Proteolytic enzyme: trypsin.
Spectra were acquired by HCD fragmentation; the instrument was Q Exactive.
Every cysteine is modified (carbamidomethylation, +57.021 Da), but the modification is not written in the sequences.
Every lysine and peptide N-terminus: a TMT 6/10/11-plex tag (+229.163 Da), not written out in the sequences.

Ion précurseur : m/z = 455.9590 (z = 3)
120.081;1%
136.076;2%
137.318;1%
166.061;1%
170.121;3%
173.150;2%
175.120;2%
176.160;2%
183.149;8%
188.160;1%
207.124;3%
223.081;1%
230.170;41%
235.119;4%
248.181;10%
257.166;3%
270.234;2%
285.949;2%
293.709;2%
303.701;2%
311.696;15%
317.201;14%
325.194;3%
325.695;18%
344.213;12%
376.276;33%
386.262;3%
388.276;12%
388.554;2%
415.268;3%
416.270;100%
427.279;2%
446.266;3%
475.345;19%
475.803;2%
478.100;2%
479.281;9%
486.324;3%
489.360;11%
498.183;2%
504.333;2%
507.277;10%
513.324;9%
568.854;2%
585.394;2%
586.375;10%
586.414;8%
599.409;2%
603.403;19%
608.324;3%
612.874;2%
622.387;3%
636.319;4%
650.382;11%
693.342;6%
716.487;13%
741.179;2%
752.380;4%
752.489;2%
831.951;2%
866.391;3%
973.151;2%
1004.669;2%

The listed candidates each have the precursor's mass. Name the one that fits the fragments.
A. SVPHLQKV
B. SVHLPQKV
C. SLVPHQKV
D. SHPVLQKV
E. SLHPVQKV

(A)
Match counts for b and y ions: 11 for A, 6 for B, 4 for C, 7 for D and 4 for E.

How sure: 99%
Fragment ions: 207.124 [PH-28 internal]; 230.170 [whole tag]; 235.119 [PH internal]; 317.201 [b1]; 325.695 [b4^2]; 388.276 [a2]; 416.270 [b2]; 427.279 [y5^2]; 446.266 [b6^2]; 475.345 [y2]; 475.803 [y6^2]; 486.324 [QK internal]; 513.324 [b3]; 585.394 [y3-18]; 586.375 [y3-17]; 599.409 [LQK internal]; 603.403 [y3]; 622.387 [a4]; 650.382 [b4]; 716.487 [y4]